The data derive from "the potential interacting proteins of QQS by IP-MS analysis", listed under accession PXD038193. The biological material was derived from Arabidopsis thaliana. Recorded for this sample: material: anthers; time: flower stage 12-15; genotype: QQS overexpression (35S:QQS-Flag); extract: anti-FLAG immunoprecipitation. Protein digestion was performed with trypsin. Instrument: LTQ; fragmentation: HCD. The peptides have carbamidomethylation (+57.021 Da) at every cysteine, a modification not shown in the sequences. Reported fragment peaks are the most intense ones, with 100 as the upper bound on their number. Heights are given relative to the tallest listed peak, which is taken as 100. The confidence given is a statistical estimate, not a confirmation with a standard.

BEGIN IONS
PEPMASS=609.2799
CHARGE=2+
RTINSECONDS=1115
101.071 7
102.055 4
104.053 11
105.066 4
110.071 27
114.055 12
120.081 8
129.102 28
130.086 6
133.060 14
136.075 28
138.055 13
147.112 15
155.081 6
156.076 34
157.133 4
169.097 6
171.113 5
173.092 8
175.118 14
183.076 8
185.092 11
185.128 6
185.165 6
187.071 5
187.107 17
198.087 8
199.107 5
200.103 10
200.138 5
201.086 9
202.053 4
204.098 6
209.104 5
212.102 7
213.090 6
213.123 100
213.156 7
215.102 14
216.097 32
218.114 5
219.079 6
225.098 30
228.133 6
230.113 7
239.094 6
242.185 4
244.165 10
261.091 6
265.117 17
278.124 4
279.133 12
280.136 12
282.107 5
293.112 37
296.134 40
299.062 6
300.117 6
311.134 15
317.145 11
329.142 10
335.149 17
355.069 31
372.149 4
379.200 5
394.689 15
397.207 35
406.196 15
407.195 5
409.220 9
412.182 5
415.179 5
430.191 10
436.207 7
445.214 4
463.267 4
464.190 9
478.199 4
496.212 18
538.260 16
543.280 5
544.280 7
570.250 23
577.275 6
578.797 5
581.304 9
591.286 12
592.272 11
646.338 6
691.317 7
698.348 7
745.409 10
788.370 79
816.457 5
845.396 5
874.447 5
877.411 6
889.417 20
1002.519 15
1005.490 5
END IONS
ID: (+42.01)-ASQTPNLECR - 99%
PTMs: acetylation on the N-terminus
Chemical formula: C48H80N16O19S
Theoretical neutral mass: 1216.5506 Da
Precursor mass error: -4.4 ppm
Order taken from the database: none
Peak annotations:
101.071: immonium Q
102.055: immonium E
114.055: b(1)
173.092: a(2)
175.118: y(1)
183.076: b(2)-H2O
201.086: b(2)
311.134: b(3)-H2O
317.145: internal SQT
329.142: b(3)
335.149: y(2)
394.689: y(6)^2
412.182: b(4)-H2O
430.191: b(4)
436.207: y(7)-H2O^2
445.214: y(7)^2
464.190: y(3)
577.275: y(4)
691.317: y(5)
788.370: y(6)
889.417: y(7)